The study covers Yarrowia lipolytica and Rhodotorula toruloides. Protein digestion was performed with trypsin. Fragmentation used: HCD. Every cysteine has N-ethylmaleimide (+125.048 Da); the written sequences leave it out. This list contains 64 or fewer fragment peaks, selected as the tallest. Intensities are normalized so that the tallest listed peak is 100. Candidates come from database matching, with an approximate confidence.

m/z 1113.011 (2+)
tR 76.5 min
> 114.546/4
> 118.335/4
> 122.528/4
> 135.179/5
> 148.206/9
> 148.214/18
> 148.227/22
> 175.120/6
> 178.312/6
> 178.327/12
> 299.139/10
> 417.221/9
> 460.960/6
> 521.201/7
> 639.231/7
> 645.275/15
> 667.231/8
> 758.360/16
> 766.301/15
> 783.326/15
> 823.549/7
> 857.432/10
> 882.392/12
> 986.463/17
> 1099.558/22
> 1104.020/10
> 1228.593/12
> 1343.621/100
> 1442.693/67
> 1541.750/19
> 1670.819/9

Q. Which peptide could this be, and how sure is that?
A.
* YYGGNEVVDELEVLCQNR | confident, 99%

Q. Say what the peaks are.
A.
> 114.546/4 unknown
> 118.335/4 unknown
> 122.528/4 unknown
> 135.179/5 unknown
> 148.206/9 unknown
> 148.214/18 unknown
> 148.227/22 unknown
> 175.120/6 y1+
> 178.312/6 unknown
> 178.327/12 unknown
> 299.139/10 a2+
> 417.221/9 y3+
> 460.960/6 unknown
> 521.201/7 unknown
> 639.231/7 unknown
> 645.275/15 y4+
> 667.231/8 b6-NH3+
> 758.360/16 y5+
> 766.301/15 b7-NH3+
> 783.326/15 b7+
> 823.549/7 unknown
> 857.432/10 y6+
> 882.392/12 b8+
> 986.463/17 y7+
> 1099.558/22 y8+
> 1104.020/10 precursor-H2O++
> 1228.593/12 y9+
> 1343.621/100 y10+
> 1442.693/67 y11+
> 1541.750/19 y12+
> 1670.819/9 y13+

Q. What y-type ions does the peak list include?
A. y1, y3, y4, y5, y6, y7, y8, y9, y10, y11, y12 and y13.

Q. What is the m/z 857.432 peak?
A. m/z 857.432 is y6+: the last 6 residues (VLCQNR), charge 1+.

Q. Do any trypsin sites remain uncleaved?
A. Count: 0.